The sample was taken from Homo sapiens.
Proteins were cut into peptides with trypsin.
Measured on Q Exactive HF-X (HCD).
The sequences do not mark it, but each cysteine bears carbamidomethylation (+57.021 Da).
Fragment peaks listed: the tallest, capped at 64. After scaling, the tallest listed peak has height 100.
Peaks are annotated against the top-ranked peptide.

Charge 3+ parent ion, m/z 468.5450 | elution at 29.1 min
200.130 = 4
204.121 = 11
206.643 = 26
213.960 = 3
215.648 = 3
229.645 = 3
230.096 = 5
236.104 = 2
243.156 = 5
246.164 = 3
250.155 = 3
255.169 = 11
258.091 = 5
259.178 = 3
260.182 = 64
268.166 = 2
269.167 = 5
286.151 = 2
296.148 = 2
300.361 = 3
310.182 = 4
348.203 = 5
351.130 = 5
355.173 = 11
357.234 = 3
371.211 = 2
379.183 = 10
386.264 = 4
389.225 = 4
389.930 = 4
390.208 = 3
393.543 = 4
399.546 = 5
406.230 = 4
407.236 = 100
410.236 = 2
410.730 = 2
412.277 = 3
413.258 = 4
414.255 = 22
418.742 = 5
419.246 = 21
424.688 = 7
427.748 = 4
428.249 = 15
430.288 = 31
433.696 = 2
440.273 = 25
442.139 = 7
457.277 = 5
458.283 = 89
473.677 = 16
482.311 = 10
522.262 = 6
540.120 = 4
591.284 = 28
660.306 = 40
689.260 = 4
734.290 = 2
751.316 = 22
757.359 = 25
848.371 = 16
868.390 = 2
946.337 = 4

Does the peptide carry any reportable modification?
Yes, it has a heavy SILAC label on R1, phosphorylation on S7 and a heavy SILAC label on R11.

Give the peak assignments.
y2 +ER[Label:13C(6)] at 310.182, y3 +P at 407.236, y3++ at 204.121, y4 +D at 522.262, y5 +S[Phospho] at 689.260, y7 +PC at 946.337, y7++ at 473.677, b2 +R[Label:13C(6)]P at 260.182, b3 +P at 357.234, b4 +T at 458.283, b4++ at 229.645, y3-H2O at 389.225, y3-NH3 at 390.208, y5-H3PO4 at 591.284, y5-H3PO4++ at 296.148, y6-H3PO4 at 751.316, y7-H3PO4 at 848.371, y7-H3PO4++ at 424.688, b2-NH3 at 243.156, b4-H2O at 440.273, b5-H2O++ at 269.167, a4 at 430.288, internal PC-CO at 230.096, internal PC at 258.091, internal PCS[Phospho]D at 540.120

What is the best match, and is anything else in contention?
R[Label:13C(6)]PPTPCS[Phospho]DPER[Label:13C(6)]
Confidence in the match: confident, 99%